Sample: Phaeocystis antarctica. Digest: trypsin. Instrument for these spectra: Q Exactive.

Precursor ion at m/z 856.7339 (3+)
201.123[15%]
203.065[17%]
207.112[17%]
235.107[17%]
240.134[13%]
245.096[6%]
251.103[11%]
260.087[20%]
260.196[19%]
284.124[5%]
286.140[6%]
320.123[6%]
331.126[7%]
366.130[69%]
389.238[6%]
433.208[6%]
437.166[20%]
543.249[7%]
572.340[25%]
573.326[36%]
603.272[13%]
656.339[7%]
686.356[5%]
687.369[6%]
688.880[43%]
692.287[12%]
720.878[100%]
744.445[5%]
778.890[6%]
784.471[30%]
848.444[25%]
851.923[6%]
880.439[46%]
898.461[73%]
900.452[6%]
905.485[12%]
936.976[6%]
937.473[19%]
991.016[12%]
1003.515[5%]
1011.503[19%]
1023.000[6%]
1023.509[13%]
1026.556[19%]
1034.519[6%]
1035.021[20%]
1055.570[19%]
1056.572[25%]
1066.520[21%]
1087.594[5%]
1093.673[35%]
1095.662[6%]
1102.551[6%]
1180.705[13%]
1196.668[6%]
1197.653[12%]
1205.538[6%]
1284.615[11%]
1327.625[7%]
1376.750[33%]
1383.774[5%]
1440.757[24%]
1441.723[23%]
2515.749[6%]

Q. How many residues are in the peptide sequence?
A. Its length is 24 residues.

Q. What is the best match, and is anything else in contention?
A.
* SDYASGDLGFDPM(ox)GLKPNNPSELK	firm

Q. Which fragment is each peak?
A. b2 at 203.065, internal YA-CO at 207.112, internal YA at 235.107, internal PM(ox) at 245.096, internal SGD at 260.087, y2 at 260.196, internal GDL at 286.140, internal GFD at 320.123, internal ASGD at 331.126, b3 at 366.130, y3 at 389.238, internal DLGF at 433.208, b4 at 437.166, y5 at 573.326, y6 at 687.369, y13-CH4SO^2 at 688.880, y13^2 at 720.878, y15^2 at 851.923, y16^2 at 880.439, y8 at 898.461, y17^2 at 936.976, y19^2 at 1023.000, y19^2+i at 1023.509, y9 at 1026.556, y20-CH4SO^2 at 1034.519, y20^2 at 1066.520, y11 at 1196.668, y13-CH4SO at 1376.750, y13 at 1440.757

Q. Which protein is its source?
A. Uncharacterized protein (PANT1444_LOCUS16800, A0A7S0F3J5), residues 160 to 183.

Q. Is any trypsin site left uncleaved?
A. Missed cleavages: none.

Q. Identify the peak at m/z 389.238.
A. Peak m/z 389.238 -> y3: the last 3 residues (ELK), charge 1+.

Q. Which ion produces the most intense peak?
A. The m/z 720.878 peak is y13^2, meaning the last 13 residues (PMGLKPNNPSELK), charge 2+.